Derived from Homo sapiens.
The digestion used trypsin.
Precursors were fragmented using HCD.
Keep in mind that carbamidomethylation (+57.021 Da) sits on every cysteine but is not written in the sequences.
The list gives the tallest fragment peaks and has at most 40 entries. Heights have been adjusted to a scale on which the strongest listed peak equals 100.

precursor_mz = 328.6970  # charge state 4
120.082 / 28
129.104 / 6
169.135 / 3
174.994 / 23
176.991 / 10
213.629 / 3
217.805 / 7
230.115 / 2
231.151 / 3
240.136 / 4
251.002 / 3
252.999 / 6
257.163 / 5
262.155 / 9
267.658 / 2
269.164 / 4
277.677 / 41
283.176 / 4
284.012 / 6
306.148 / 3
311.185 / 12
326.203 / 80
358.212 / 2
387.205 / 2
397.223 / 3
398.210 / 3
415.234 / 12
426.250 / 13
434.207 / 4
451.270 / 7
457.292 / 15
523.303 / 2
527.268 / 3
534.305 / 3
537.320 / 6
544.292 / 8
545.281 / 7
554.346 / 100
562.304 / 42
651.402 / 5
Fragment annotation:
554.346 y5
326.203 y6 2+
562.304 b5
277.677 y5 2+
120.082 imm. F
457.292 y4
415.234 b4
311.185 int. PGR
544.292 b5-H2O
217.805 y6 3+
545.281 b5-NH3
129.104 y1-H2O
537.320 y5-NH3
651.402 y6
257.163 b2
269.164 y5-NH3 2+
434.207 int. QTGF
240.136 b2-NH3
397.223 b4-H2O
398.210 b4-NH3
306.148 int. TGF
534.305 a5
358.212 b3
230.115 int. QT
First choice: KQTGFVPPGRPK, 99%
PTMs: none | Molecular formula: C60H98N18O15 | Precursor error: +9.9 ppm | Intensity explained: 80% | Cleavages seen: 7 of 11 | Source protein: Exocyst complex component 3 (EXOC3, O60645) | Organism: Homo sapiens